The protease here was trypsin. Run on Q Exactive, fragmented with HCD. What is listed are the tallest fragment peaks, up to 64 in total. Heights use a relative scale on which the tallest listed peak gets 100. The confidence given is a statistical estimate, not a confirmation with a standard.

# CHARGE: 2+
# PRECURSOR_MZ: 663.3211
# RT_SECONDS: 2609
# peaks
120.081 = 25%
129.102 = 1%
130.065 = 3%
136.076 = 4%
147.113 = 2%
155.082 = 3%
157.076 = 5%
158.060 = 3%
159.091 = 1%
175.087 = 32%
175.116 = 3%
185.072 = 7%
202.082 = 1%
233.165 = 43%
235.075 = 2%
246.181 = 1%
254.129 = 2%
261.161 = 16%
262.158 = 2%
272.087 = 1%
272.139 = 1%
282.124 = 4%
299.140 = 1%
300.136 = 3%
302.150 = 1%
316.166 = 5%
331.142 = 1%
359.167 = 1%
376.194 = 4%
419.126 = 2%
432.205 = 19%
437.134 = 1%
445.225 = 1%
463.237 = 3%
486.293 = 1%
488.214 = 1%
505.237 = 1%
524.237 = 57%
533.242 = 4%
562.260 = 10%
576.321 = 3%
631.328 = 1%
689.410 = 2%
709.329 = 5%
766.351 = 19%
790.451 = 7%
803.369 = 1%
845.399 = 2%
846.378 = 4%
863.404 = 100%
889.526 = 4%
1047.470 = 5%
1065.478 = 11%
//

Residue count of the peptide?
It contains 11 residues.

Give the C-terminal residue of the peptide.
Arginine (R).

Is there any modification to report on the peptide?
Yes, this peptide has oxidation on W3.

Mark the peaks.
376.194 = y3, 505.237 = y4, 562.260 = y5, 709.329 = y6, 766.351 = y7, 863.404 = y8, 432.205 = y8^2, 1065.478 = y9, 533.242 = y9^2, 261.161 = b2, 463.237 = b3, 359.167 = y3-NH3, 488.214 = y4-NH3, 845.399 = y8-H2O, 846.378 = y8-NH3, 524.237 = y9-H2O^2, 445.225 = b3-H2O, 1047.470 = b9-NH3, 233.165 = a2, 155.082 = int. PG, 202.082 = int. NS, 272.139 = int. W(+15.99)P-CO, 300.136 = int. W(+15.99)P, 302.150 = int. PGF, 316.166 = int. LW(+15.99), 120.081 = F immonium, 159.091 = W immonium

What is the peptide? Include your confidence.
FLW(+15.99)PGFGENSR (prob. 0.90)